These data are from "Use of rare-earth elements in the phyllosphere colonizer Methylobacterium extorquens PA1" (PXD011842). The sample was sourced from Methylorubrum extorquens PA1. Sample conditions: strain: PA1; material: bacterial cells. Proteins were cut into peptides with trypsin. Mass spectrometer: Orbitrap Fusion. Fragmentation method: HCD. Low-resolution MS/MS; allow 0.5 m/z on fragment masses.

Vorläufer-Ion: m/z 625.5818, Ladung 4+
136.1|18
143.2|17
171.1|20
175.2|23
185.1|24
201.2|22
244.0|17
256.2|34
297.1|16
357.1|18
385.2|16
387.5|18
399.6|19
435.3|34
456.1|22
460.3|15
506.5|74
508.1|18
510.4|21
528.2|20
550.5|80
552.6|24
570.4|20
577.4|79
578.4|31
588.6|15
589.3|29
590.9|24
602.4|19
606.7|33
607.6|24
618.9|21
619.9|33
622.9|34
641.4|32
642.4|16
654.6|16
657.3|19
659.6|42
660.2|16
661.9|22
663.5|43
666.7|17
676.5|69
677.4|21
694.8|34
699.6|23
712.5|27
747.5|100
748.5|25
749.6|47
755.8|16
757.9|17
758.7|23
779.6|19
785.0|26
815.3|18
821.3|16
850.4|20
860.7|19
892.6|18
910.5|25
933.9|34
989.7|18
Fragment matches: 143.2 (b2), 175.2 (y1), 256.2 (b3), 435.3 (y3), 506.5 (y4), 577.4 (y5), 578.4 (y5 M+1), 618.9 (b14-H2O^2), 641.4 (b8), 642.4 (b8 M+1), 654.6 (b15-H2O^2), 663.5 (b15^2), 676.5 (y6), 677.4 (y6 M+1), 712.5 (b9), 747.5 (y7), 748.5 (y7 M+1), 860.7 (y8), 910.5 (b11), 989.7 (y9)
Proposed peptides:
#1 AALAEGGAAPTVMNAANEIAVAAFIR (99%)
Mods: none; Formula: C109H179N31O34S; Error: +1.2 ppm; Cleavages seen: 14 of 25; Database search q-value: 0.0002; Protein match: 1-deoxy-D-xylulose 5-phosphate reductoisomerase (dxr, A0A2N9ASX5); Protein positions: 312-337; Protein's organism: Methylorubrum extorquens; Order not fixed by the main ion series: A4-A8, P10-T11, V12-A15, A16-N17, F24-I25